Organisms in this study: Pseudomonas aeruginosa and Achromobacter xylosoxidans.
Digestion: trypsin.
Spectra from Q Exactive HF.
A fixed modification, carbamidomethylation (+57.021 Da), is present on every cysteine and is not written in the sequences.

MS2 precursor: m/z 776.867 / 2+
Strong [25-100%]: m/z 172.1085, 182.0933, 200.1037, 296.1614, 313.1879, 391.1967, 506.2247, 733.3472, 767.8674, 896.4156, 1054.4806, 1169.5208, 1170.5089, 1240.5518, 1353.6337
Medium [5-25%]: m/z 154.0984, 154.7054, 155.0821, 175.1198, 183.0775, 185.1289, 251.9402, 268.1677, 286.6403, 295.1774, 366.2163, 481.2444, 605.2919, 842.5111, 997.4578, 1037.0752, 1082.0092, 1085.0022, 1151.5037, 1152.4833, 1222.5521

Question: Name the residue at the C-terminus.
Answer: R, arginine.

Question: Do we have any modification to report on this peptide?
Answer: No modifications to list.

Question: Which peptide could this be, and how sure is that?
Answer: QAIADGTYQVDSER
Confidence in the match: confident, 99%

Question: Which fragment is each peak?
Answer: 175.1198 y1, 391.1967 y3, 506.2247 y4, 605.2919 y5, 733.3472 y6, 896.4156 y7, 997.4578 y8, 1054.4806 y9, 1169.5208 y10, 1240.5518 y11, 1353.6337 y12, 200.1037 b2, 313.1879 b3, 1151.5037 y10-H2O, 1152.4833 y10-NH3, 1222.5521 y11-H2O, 182.0933 b2-H2O, 183.0775 b2-NH3, 295.1774 b3-H2O, 296.1614 b3-NH3, 366.2163 b4-H2O, 481.2444 b5-H2O, 172.1085 a2, 767.8674 prec-H2O++, 185.1289 AI internal

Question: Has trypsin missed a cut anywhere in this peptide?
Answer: Count: 0.

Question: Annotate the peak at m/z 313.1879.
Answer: The peak at m/z 313.1879 belongs to b3, i.e. the first 3 residues (QAI), charge 1+.

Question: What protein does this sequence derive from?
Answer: Negative regulator of flagellin synthesis (flgM, G3XCL4, Pseudomonas aeruginosa), residues 82 to 95.